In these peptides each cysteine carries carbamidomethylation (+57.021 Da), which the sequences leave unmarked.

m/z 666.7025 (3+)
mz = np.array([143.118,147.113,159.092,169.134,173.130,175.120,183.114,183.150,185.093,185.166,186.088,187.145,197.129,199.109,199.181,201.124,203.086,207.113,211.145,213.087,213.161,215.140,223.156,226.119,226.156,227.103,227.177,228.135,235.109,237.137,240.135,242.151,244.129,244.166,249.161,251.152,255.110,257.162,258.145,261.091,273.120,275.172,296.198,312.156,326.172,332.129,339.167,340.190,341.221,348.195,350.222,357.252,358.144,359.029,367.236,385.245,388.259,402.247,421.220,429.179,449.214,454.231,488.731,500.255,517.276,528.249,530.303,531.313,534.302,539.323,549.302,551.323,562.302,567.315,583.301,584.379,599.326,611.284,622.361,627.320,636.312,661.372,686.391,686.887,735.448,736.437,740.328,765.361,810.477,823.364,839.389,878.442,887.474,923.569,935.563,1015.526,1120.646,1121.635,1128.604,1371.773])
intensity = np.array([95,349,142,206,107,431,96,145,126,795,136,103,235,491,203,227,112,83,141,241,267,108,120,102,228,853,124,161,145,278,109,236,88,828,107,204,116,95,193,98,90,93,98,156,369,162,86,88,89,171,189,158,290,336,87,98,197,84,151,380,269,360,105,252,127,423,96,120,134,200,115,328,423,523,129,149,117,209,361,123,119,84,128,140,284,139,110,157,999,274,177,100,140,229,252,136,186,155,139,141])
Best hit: VPEMAVPDVHLPDIQLPK (99%)
Modified residues: none; Chemical formula: C91H148N22O26S; Calculated mass: 1997.0656 Da; Precursor error: +10.0 ppm; Matched intensity: 37%; Backbone bonds with an ion: 9 of 17; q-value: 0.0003; Protein: Periaxin (Prx, Q63425); Location: 544-561; Neutral mass: 1997.086 Da
Matched peaks: 147.113 -> y1 | 169.134 -> a2 | 197.129 -> b2 | 226.156 -> y2-H2O | 244.166 -> y2 | 312.156 -> internal VPD | 326.172 -> b3 | 332.129 -> internal EMA | 350.222 -> internal VHL | 357.252 -> y3 | 358.144 -> internal PEM | 429.179 -> internal PEMA | 449.214 -> internal PDVH | 454.231 -> internal PDIQ | 500.255 -> a5 | 528.249 -> b5 | 562.302 -> internal PDVHL | 567.315 -> internal PDIQL | 599.326 -> a6 | 627.320 -> b6 | 686.391 -> y12++ | 686.887 -> y12++ 13C | 810.477 -> y7 | 923.569 -> y8 | 1371.773 -> y12
Likely also present: LVGQSIIAYLQK [z=2] - 213.161 -> b2 | 275.172 -> y2 | 388.259 -> y3 | 551.323 -> y4 | 622.361 -> y5 | 735.448 -> y6 | 935.563 -> y8 | 1120.646 -> y10

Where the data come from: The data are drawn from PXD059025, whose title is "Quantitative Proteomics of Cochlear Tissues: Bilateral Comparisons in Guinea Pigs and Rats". Organisms in this study: Rattus norvegicus and Cavia porcellus. Sample details: run type: fraction series; material: cochlea (whole tissue); health: healthy; extract: SDS-PAGE in-gel trypsin digest; fraction: gel slice 2. Proteins were subjected to digestion with trypsin. Instrument: Q Exactive; fragmentation: HCD.